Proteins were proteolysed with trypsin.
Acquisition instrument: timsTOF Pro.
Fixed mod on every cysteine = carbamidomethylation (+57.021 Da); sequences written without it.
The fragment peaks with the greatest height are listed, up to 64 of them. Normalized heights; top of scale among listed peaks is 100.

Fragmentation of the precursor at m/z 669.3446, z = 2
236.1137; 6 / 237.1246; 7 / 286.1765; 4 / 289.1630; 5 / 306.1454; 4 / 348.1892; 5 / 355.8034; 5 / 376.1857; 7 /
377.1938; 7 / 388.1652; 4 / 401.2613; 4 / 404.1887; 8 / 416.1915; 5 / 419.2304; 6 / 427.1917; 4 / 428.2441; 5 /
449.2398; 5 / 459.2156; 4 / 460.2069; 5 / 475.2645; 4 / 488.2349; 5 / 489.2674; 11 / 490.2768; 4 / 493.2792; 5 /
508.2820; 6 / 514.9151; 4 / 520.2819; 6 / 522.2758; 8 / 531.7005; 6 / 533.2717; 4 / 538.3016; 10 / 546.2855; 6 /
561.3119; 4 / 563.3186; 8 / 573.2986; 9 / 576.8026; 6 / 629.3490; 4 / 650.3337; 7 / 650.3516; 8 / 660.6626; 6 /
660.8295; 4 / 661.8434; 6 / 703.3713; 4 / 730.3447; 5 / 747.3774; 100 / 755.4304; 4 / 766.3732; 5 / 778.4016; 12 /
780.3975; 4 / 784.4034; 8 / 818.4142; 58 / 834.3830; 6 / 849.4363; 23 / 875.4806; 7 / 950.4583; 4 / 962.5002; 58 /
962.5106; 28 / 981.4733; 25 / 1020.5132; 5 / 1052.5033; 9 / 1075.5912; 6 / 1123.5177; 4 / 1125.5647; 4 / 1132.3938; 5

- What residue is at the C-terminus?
  The residue is arginine (R).

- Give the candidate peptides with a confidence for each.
  LTAAYAPFVN[Deamidated]GGR, probability 98%

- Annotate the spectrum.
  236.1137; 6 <n/a> / 237.1246; 7 <n/a> / 286.1765; 4 <b3+> / 289.1630; 5 <y3+> / 306.1454; 4 <int(AAY)> / 348.1892; 5 <n/a> / 355.8034; 5 <n/a> / 376.1857; 7 <n/a> /
377.1938; 7 <n/a> / 388.1652; 4 <n/a> / 401.2613; 4 <n/a> / 404.1887; 8 <y4+> / 416.1915; 5 <n/a> / 419.2304; 6 <n/a> / 427.1917; 4 <n/a> / 428.2441; 5 <n/a> /
449.2398; 5 <n/a> / 459.2156; 4 <n/a> / 460.2069; 5 <n/a> / 475.2645; 4 <n/a> / 488.2349; 5 <n/a> / 489.2674; 11 <n/a> / 490.2768; 4 <n/a> / 493.2792; 5 <n/a> /
508.2820; 6 <n/a> / 514.9151; 4 <n/a> / 520.2819; 6 <b5+> / 522.2758; 8 <n/a> / 531.7005; 6 <n/a> / 533.2717; 4 <n/a> / 538.3016; 10 <n/a> / 546.2855; 6 <n/a> /
561.3119; 4 <n/a> / 563.3186; 8 <n/a> / 573.2986; 9 <b6-H2O+> / 576.8026; 6 <n/a> / 629.3490; 4 <n/a> / 650.3337; 7 <y6+> / 650.3516; 8 <n/a> / 660.6626; 6 <n/a> /
660.8295; 4 <prec-NH3++> / 661.8434; 6 <n/a> / 703.3713; 4 <n/a> / 730.3447; 5 <y7-NH3+> / 747.3774; 100 <y7+> / 755.4304; 4 <n/a> / 766.3732; 5 <n/a> / 778.4016; 12 <n/a> /
780.3975; 4 <n/a> / 784.4034; 8 <n/a> / 818.4142; 58 <y8+> / 834.3830; 6 <n/a> / 849.4363; 23 <n/a> / 875.4806; 7 <n/a> / 950.4583; 4 <n/a> / 962.5002; 58 <n/a> /
962.5106; 28 <n/a> / 981.4733; 25 <y9+> / 1020.5132; 5 <n/a> / 1052.5033; 9 <y10+> / 1075.5912; 6 <n/a> / 1123.5177; 4 <n/a> / 1125.5647; 4 <n/a> / 1132.3938; 5 <n/a>

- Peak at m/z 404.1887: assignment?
  Peak m/z 404.1887 -> y4+: the last 4 residues (NGGR), charge 1+.

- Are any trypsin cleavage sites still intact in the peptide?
  No, none.

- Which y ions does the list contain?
  y3, y4, y6, y7, y8, y9 and y10.